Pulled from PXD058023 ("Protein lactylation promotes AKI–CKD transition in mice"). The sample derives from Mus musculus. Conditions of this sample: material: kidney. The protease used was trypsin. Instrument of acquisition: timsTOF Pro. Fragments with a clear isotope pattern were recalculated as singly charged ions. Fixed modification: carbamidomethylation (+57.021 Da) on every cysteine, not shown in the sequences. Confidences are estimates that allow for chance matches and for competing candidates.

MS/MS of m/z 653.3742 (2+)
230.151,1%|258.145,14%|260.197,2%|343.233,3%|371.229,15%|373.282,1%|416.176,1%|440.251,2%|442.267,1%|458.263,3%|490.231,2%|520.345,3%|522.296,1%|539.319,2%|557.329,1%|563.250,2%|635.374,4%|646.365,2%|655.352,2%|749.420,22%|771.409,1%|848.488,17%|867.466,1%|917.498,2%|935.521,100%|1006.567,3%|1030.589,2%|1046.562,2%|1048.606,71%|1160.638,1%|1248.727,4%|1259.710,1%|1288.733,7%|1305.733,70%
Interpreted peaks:
260.197 → y2
373.282 → y3
520.345 → y4
635.374 → y5
749.420 → y6
848.488 → y7
935.521 → y8
1048.606 → y9
1248.727 → y10
258.145 → b2
371.229 → b3
458.263 → b4
557.329 → b5
1046.562 → b9
1030.589 → y9-H2O
440.251 → b4-H2O
539.319 → b5-H2O
230.151 → a2
343.233 → a3
416.176 → int SVND
490.231 → int NDFI
Call: GK[Lactyl]ISVNDFIIK
Conf.: 90%
Also possible: none close
PTMs: lactylation on K2; Molecular formula: C60H100N14O18; Error: -0.1 ppm; Intensity explained: 74%; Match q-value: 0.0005; From protein: Dihydrolipoyllysine-residue acetyltransferase component of pyruvate dehydrogenase complex, mitochondrial (Dlat, Q8BMF4); Neutral mass: 1304.734 Da